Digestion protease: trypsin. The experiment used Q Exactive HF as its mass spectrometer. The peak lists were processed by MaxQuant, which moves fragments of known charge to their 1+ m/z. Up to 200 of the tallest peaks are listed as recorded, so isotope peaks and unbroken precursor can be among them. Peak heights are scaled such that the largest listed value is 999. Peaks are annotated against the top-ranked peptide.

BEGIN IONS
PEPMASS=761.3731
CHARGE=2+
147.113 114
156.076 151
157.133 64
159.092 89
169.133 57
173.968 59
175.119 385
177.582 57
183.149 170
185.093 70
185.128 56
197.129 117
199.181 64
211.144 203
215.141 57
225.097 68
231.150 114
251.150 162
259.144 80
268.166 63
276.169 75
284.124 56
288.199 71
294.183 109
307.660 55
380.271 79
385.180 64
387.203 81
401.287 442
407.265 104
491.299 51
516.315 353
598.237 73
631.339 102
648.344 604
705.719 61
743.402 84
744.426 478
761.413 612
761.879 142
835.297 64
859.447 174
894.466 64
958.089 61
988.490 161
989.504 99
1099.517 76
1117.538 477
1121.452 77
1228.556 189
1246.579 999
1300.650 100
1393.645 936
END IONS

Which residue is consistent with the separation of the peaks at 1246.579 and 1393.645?
The residue matching the gap of 147.066 is phenylalanine (F), residue mass 147.068.

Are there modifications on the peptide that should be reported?
The answer is no.

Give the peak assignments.
y1+ (175.119) | y2+ (288.199) | y3+ (401.287) | y4+ (516.315) | y5+ (631.339) | y6+ (744.426) | y7+ (859.447) | y8+ (988.490) | y9+ (1117.538) | y10+ (1246.579) | y11+ (1393.645) | b2+ (276.169) | b9+ (1121.452) | y9-H2O+ (1099.517) | y10-H2O+ (1228.556) | b2-NH3+ (259.144) | b3-H2O+ (387.203)

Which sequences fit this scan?
KFEEEDLDDILR - near certain, 99%

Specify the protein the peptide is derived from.
Probable JmjC domain-containing histone demethylation protein 2C (JMJD1C, Q15652), residues 2366 to 2377.